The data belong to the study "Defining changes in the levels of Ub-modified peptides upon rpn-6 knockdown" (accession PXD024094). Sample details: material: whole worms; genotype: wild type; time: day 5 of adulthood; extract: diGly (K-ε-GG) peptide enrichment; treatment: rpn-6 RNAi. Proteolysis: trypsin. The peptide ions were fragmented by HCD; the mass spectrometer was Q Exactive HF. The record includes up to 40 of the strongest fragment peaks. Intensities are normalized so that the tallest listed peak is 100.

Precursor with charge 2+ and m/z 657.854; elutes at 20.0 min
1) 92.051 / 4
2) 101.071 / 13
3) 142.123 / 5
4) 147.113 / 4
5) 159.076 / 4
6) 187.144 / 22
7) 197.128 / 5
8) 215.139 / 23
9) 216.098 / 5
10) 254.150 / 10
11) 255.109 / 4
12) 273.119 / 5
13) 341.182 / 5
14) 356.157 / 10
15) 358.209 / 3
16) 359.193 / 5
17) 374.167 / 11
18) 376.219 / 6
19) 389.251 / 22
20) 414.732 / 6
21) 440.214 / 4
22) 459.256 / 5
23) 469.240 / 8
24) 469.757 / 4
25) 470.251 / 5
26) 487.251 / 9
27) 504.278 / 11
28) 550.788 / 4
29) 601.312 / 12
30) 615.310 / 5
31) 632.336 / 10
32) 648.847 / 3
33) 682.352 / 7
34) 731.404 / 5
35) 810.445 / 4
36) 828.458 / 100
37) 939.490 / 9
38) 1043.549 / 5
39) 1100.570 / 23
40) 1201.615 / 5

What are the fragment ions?
101.071 (imm. Q), 147.113 (y_1), 159.076 (internal TG), 187.144 (a_2), 197.128 (b_2-H2O), 215.139 (b_2), 216.098 (internal SQ), 254.150 (b_3-H2O), 255.109 (internal GSQ-H2O), 273.119 (internal GSQ), 341.182 (b_4-H2O), 359.193 (b_4), 374.167 (internal TGSQ), 389.251 (y_2), 414.732 (y_6^2+), 440.214 (internal PVQD), 459.256 (a_5), 469.240 (b_5-H2O), 469.757 (y_7-H2O^2+), 470.251 (y_7-NH3^2+), 487.251 (b_5), 504.278 (y_3), 550.788 (y_9^2+), 601.312 (y_10^2+), 615.310 (y_4-NH3), 632.336 (y_4), 648.847 (p-H2O^2+), 682.352 (internal PVQDK(gg)), 731.404 (y_5), 810.445 (y_6-H2O), 828.458 (y_6), 939.490 (y_7-NH3), 1043.549 (y_8), 1100.570 (y_9), 1201.615 (y_10)

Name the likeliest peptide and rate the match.
  ITGSQPVQDK(gg)K [0.99]